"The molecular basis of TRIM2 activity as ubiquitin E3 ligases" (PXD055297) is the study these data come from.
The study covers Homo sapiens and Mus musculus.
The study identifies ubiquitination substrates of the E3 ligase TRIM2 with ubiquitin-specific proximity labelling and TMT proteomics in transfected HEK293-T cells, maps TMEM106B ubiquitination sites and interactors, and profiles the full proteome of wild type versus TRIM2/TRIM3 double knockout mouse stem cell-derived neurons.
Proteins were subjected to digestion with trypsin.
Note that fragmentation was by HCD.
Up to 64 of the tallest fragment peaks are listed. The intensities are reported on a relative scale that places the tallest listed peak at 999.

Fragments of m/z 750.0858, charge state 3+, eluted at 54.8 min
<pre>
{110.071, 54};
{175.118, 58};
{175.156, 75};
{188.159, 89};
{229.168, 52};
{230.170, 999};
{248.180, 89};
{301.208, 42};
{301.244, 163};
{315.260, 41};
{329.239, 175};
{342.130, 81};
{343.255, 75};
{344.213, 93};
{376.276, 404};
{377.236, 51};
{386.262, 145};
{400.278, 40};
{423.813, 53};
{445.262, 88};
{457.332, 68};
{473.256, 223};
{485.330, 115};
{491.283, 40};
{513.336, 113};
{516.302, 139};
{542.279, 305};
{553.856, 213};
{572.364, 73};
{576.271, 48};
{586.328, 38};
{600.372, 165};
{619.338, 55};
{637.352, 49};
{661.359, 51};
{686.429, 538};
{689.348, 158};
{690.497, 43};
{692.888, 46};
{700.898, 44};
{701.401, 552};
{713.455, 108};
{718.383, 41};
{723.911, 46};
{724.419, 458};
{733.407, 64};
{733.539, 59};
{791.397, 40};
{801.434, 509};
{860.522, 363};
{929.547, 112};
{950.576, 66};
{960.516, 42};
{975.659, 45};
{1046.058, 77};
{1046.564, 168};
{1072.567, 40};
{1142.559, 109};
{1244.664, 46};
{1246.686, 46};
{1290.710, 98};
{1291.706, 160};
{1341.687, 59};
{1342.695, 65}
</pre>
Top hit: (tmt)-VGVSGGDPEDMEIK(tmt)K(tmt)
Match probability: 99%
Other candidates: none
Calculated monoisotopic mass: 2247.2389 Da
Precursor error: -1.5 ppm
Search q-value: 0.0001
Peaks accounted for:
230.170	intact tag
301.244	a1
329.239	b1
342.130	internal DPE
376.276	y1
386.262	b2
423.813	y3²⁺
457.332	a3
485.330	b3
553.856	y5²⁺
572.364	b4
724.419	y8²⁺
733.539	y2
801.434	b7
960.516	y14²⁺
975.659	y4
1142.559	b10